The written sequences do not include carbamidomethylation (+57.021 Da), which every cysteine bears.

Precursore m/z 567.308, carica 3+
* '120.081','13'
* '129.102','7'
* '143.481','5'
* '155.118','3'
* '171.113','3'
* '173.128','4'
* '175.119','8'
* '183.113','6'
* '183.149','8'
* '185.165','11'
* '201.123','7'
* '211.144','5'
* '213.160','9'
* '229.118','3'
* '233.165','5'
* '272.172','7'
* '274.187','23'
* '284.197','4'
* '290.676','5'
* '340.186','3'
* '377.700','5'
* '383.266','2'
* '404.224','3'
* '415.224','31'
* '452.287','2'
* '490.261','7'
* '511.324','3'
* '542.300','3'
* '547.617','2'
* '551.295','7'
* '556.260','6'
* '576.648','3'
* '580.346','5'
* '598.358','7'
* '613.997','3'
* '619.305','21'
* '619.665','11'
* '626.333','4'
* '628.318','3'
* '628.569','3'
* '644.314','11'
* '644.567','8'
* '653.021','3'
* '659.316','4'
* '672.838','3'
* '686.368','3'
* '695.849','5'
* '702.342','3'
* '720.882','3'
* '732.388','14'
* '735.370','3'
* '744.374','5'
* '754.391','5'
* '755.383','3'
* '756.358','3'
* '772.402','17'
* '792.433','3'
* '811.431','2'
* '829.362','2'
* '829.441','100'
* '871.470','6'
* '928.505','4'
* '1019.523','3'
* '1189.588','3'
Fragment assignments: none made
Hits: unknown

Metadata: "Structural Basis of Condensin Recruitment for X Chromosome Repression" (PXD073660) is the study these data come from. The specimen is from Caenorhabditis elegans. The sample: treatment: BS3 cross-linking; dose: 0.5 mM BS3; extract: in-gel trypsin digest of cross-linked bands. Proteolytic enzyme: trypsin. MS instrument: Orbitrap Ascend.